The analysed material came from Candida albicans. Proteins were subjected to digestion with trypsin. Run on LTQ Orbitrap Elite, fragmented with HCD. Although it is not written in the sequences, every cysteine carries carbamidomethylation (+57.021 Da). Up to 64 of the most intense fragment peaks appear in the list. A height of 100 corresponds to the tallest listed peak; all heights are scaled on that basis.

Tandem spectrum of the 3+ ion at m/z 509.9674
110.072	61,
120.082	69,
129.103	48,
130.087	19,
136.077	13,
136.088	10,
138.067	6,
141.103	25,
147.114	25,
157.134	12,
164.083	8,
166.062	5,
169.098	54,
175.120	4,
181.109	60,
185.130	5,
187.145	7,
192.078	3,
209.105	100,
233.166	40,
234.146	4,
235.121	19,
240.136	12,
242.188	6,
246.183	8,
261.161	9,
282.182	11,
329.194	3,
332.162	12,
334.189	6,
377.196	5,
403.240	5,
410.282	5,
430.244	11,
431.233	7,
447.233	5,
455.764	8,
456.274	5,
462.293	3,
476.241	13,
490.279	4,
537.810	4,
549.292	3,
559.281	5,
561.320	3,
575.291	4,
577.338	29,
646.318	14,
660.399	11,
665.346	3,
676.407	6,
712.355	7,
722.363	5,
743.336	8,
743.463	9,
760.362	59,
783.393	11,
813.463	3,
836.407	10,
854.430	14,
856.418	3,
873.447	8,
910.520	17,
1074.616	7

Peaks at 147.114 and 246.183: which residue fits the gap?
Gap of 99.069 observed, consistent with residue mass 99.068 for valine (V).

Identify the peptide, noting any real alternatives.
- HAPAIKPHVPAYVK [99%]

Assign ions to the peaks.
imm. H 110.072, y1-H2O 129.103, y1-NH3 130.087, imm. Y 136.077, y1 147.114, a2 181.109, b2 209.105, internal APA 240.136, y2 246.183, internal PAI 282.182, internal PAY 332.162, internal PHV 334.189, b4 377.196, internal PAIK 410.282, internal VPAY 431.233, y8++ 455.764, b5 490.279, y5 577.338, y12++ 660.399, internal PHVPAY 665.346, y6 676.407, y7 813.463, y8 910.520
Apparently also in the isolation window: FLNSETGPR (2+, m/z 510.76): y1 175.120, b2 261.161, y3 329.194, y4 430.244, y6 646.318, y7 760.362, y8 873.447